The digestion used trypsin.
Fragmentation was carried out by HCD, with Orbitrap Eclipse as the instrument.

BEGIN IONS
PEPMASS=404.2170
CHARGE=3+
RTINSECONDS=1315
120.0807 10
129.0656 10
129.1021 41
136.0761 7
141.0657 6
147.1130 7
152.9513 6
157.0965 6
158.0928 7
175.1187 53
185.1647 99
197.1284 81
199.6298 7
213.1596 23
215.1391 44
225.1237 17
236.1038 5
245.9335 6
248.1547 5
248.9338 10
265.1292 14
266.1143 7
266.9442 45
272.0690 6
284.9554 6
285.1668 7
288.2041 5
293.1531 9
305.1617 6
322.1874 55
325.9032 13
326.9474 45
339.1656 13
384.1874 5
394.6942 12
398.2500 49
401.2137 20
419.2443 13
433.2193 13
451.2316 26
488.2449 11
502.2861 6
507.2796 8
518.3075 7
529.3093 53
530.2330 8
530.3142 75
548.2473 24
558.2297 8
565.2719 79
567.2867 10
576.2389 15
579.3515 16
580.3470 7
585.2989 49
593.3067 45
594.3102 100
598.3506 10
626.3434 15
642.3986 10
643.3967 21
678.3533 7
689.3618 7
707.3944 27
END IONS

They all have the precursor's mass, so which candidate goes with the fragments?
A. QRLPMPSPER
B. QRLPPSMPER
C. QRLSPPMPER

A, QRLPMPSPER.

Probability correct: 0.99
Fragment ions: 158.0928 is y1-NH3+, 175.1187 is y1+, 199.6298 is b3++, 248.1547 is b4++, 285.1668 is b2+, 293.1531 is y5++, 305.1617 is b5-NH3++, 384.1874 is y3-NH3+, 398.2500 is b3+, 401.2137 is y3+, 488.2449 is y4+, 567.2867 is y5-H2O+, 585.2989 is y5+, 598.3506 is a5+, 626.3434 is b5+